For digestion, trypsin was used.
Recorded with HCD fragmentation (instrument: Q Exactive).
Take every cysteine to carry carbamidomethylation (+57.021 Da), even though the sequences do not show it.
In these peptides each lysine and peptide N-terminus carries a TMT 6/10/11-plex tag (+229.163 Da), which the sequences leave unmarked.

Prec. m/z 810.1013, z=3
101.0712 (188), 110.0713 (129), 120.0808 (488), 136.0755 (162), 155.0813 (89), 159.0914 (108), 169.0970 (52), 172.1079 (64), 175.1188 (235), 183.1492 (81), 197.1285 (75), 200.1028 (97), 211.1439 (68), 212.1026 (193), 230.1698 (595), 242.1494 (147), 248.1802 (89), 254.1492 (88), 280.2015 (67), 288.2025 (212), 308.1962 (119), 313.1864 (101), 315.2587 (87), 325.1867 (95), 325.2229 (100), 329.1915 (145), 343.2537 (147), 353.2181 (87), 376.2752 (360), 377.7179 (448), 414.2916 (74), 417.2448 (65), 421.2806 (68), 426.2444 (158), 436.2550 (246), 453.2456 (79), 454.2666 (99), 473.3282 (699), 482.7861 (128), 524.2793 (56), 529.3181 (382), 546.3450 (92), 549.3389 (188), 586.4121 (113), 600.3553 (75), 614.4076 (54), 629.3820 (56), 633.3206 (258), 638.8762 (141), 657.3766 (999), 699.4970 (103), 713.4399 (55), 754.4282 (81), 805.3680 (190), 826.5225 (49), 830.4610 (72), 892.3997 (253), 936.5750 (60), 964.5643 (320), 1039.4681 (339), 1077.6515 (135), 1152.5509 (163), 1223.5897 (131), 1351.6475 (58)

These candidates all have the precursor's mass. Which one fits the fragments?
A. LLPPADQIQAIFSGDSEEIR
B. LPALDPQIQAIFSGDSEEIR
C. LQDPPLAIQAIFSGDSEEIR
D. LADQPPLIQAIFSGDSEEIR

D, namely LADQPPLIQAIFSGDSEEIR.

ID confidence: near certain
Ions assigned: 101.0712 Imm-Q, 120.0808 Imm-F, 172.1079 internal QA-CO, 175.1188 y1, 183.1492 internal PL-CO, 200.1028 internal QA, 211.1439 internal PL, 230.1698 intact tag, 242.1494 internal IQ, 288.2025 y2, 308.1962 internal PPL, 313.1864 internal IQA, 315.2587 a1, 343.2537 b1, 414.2916 b2, 417.2448 y3, 421.2806 internal PPLI, 436.2550 internal QPPL, 529.3181 b3, 549.3389 internal PPLIQ, 629.3820 a4, 633.3206 y5, 657.3766 b4, 754.4282 b5, 805.3680 y7, 892.3997 y8, 936.5750 a7, 964.5643 b7, 1039.4681 y9, 1077.6515 b8, 1152.5509 y10, 1223.5897 y11, 1351.6475 y12